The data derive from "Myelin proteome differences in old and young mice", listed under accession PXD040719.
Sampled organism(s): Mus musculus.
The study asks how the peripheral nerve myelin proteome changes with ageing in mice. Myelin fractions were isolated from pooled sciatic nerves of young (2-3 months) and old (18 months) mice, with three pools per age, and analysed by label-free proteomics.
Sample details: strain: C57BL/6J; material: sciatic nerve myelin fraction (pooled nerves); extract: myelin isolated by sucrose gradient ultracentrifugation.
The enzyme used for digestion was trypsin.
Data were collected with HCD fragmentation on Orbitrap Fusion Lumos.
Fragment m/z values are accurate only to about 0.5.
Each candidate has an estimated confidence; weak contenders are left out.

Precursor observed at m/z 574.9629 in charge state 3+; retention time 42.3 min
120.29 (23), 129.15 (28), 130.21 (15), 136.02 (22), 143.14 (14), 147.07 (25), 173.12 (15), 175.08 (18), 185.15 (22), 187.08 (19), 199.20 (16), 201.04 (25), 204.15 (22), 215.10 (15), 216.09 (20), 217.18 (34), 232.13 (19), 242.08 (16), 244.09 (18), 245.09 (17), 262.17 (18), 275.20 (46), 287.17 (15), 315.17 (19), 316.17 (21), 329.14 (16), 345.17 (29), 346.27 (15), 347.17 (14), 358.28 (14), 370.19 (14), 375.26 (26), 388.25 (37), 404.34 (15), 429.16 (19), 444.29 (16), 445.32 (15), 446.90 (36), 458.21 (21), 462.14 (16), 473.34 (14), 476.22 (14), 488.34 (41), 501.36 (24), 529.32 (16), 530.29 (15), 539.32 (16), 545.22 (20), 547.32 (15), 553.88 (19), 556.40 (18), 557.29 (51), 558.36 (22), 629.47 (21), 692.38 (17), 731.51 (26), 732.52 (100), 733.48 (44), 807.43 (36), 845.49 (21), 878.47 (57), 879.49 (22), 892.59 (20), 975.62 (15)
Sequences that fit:
1) SKEEAFDAICQLIAGK [0.99]
Modifications: none; Formula: C75H123N19O25S; Monoisotopic mass: 1721.8658 Da; Mass error: +0.6 ppm; Share of listed intensity explained: 41%; From protein: Tubulin polymerization-promoting protein family member 3 (Tppp3, Q9CRB6); Residues: 91-106; Protein's organism: Mus musculus
Peak labels: 129.15 is y1-H2O; 147.07 is y1; 173.12 is b3++; 187.08 is y2-NH3; 204.15 is y2; 216.09 is b2; 275.20 is y3; 345.17 is b3; 388.25 is y4; 404.34 is b7++; 501.36 is y5; 545.22 is b5; 629.47 is y6; 692.38 is b6; 732.52 is y7; 733.48 is y7 isotope; 807.43 is b7; 845.49 is y8; 878.47 is b8; 879.49 is b8 isotope